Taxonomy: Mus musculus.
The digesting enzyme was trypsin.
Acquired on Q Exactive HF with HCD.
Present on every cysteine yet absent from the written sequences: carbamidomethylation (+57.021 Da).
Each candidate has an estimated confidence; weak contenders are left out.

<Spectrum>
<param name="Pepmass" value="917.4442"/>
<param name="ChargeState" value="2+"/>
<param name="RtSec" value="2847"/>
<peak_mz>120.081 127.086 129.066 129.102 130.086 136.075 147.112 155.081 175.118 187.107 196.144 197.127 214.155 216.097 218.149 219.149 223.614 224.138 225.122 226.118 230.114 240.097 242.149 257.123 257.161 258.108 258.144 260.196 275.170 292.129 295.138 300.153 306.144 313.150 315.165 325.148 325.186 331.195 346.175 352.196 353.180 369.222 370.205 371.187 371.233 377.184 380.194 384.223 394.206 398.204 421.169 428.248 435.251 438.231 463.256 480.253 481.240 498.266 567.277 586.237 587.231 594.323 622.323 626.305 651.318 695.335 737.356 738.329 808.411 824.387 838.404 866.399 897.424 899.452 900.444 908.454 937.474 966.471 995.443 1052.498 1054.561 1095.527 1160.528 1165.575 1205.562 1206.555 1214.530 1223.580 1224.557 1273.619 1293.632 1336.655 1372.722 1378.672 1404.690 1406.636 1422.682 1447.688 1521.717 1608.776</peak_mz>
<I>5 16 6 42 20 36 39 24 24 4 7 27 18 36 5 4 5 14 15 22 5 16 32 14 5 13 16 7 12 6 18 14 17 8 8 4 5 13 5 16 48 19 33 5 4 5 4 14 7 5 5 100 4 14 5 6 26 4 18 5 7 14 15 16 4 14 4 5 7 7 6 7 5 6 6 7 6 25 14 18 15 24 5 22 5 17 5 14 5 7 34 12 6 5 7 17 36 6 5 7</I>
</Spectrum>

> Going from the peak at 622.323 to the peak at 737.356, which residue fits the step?
The gap comes to 115.033. The residue that fits is aspartate (D), residue mass 115.027.

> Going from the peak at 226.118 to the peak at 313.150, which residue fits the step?
Between the peaks lies a gap of 87.032, matching serine (S), for which the residue mass is 87.032.

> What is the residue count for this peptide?
19 residues.

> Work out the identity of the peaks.
127.086,a2
129.102,y1-H2O
130.086,y1-NH3
147.112,y1
155.081,b2
226.118,b3
240.097,int EGA-H2O
242.149,int GAL
258.108,int EGA
258.144,int ASV
295.138,b4-H2O
300.153,int ALD
313.150,b4
331.195,y3
394.206,b5-H2O
428.248,y4
622.323,y6
737.356,y7
824.387,y8
897.424,b10
908.454,precursor-H2O(2+)
937.474,y9
1052.498,y10
1165.575,y11
1293.632,y13
1406.636,b15
1422.682,y14
1608.776,y16

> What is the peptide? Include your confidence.
- GPASVEGALDLSDGHPPSK (confidence 99%)